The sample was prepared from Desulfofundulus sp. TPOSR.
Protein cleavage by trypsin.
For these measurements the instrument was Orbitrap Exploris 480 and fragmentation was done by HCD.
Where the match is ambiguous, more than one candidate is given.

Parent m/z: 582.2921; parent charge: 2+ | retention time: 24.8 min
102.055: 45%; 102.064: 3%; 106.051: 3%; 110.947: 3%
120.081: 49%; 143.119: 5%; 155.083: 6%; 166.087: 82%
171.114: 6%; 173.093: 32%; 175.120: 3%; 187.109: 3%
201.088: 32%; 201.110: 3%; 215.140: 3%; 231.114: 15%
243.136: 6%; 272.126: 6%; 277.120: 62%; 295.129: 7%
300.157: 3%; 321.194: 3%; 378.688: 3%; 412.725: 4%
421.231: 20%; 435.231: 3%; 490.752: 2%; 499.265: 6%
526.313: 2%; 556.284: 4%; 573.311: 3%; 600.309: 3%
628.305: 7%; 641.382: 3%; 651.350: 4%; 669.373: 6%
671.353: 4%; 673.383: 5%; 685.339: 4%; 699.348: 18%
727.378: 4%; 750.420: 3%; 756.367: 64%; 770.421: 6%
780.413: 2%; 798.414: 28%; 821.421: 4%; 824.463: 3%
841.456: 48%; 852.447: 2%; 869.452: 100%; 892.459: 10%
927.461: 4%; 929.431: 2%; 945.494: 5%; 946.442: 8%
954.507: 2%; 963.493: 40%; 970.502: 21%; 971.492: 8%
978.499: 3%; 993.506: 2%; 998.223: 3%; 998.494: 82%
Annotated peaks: y1 +F at 166.087, y2 +E at 295.129, y7 at 821.421, y8 +A at 892.459, y9 +A at 963.493, b2 +AE at 201.088, b3 +A at 272.126, b5 +AR at 499.265, b6 +E at 628.305, b7 +A at 699.348, b8 +G at 756.367, b8 2+ at 378.688, b9 +L at 869.452, b9 2+ at 435.231, b10 +E at 998.494, y2-H2O at 277.120, y9-H2O at 945.494, b10-H2O 2+ at 490.752, a2 at 173.093, a6 at 600.309, a7 at 671.353, a9 at 841.456, a10 at 970.502, int(GL-CO) at 143.119, int(GL) at 171.114, int(LE-CO) at 215.140, int(LE) at 243.136, int(GLE) at 300.157, imm. E at 102.055, imm. F at 120.081
Possible identities:
  AEAAREAGLEF, confident, 99%
PTMs: none; Theoretical neutral mass: 1162.5619 Da; Precursor error: +6.7 ppm; Explained intensity: 81%; Bond coverage: 9 of 10; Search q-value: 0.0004; Order taken from the database: A1-E2